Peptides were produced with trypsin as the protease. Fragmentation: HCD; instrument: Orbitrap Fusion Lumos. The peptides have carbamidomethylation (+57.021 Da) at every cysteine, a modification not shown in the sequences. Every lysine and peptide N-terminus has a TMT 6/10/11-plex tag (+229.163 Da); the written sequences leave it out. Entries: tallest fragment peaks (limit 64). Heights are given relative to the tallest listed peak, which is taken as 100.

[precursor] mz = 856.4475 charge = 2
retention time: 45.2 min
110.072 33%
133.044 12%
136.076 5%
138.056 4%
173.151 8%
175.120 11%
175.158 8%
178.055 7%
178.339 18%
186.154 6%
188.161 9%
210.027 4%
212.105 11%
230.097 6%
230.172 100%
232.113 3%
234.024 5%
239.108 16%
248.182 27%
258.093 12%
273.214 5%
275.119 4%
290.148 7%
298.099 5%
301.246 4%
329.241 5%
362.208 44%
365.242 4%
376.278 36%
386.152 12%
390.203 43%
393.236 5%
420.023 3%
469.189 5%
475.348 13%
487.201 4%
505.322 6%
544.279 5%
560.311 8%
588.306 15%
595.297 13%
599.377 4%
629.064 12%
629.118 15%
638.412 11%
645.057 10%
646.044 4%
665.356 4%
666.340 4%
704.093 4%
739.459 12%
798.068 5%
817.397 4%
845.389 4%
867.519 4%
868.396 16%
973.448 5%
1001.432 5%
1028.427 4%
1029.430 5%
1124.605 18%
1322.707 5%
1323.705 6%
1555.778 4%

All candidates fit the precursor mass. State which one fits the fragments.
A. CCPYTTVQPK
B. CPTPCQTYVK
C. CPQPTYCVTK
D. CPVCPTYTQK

Option B, CPTPCQTYVK. Number of matched b and y ions: 3 for A, 11 for B, 3 for C and 3 for D.

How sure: 0.99
Explained peaks: 133.044 = imm. C(cam) | 136.076 = imm. Y | 230.172 = intact tag | 362.208 = a1 | 376.278 = y1 | 386.152 = internal-PCQ | 390.203 = b1 | 475.348 = y2 | 487.201 = internal-TPCQ | 560.311 = a3 | 588.306 = b3 | 638.412 = y3 | 739.459 = y4 | 817.397 = a5 | 845.389 = b5 | 867.519 = y5 | 973.448 = b6 | 1124.605 = y7 | 1322.707 = y9 | 1323.705 = y9 iso1
Probably mixed in: YSDASDCHGEDSQAFCEK, charge 3, m/z 855.38; its peaks: 505.322 = y2 | 595.297 = b3 | 665.356 = y3 | 868.396 = b6 | 1028.427 = b7